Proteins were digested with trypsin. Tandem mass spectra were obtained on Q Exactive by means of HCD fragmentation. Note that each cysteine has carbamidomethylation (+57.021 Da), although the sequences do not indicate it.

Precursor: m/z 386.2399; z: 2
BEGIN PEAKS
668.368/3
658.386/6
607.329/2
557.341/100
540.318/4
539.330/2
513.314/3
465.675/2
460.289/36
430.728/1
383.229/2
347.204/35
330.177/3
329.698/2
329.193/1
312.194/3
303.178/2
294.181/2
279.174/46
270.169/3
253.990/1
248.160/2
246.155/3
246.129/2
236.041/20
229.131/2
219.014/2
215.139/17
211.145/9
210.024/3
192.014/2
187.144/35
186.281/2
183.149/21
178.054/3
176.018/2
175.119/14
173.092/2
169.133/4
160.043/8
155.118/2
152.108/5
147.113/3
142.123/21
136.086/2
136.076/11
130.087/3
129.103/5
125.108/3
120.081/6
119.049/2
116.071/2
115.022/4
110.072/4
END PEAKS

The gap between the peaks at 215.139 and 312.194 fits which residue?
That is a gap of 97.055, so it matches proline (P) (residue mass 97.053).

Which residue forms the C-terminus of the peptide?
Arginine (R)

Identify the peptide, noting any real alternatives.
ITPLTAR, high

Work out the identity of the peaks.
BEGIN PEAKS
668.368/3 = ?
658.386/6 = y6
607.329/2 = ?
557.341/100 = y5
540.318/4 = y5-17
539.330/2 = y5-18
513.314/3 = ?
465.675/2 = ?
460.289/36 = y4
430.728/1 = ?
383.229/2 = internal PLTA
347.204/35 = y3
330.177/3 = y3-17
329.698/2 = y6(2+)
329.193/1 = y3-18
312.194/3 = b3
303.178/2 = ?
294.181/2 = b3-18
279.174/46 = y5(2+)
270.169/3 = y5-18(2+)
253.990/1 = ?
248.160/2 = ?
246.155/3 = y2
246.129/2 = ?
236.041/20 = ?
229.131/2 = y2-17
219.014/2 = ?
215.139/17 = b2
211.145/9 = internal PL
210.024/3 = ?
192.014/2 = ?
187.144/35 = a2
186.281/2 = ?
183.149/21 = internal PL-28
178.054/3 = ?
176.018/2 = ?
175.119/14 = y1
173.092/2 = internal TA
169.133/4 = ?
160.043/8 = ?
155.118/2 = ?
152.108/5 = ?
147.113/3 = ?
142.123/21 = ?
136.086/2 = ?
136.076/11 = ?
130.087/3 = ?
129.103/5 = ?
125.108/3 = ?
120.081/6 = ?
119.049/2 = ?
116.071/2 = ?
115.022/4 = ?
110.072/4 = ?
END PEAKS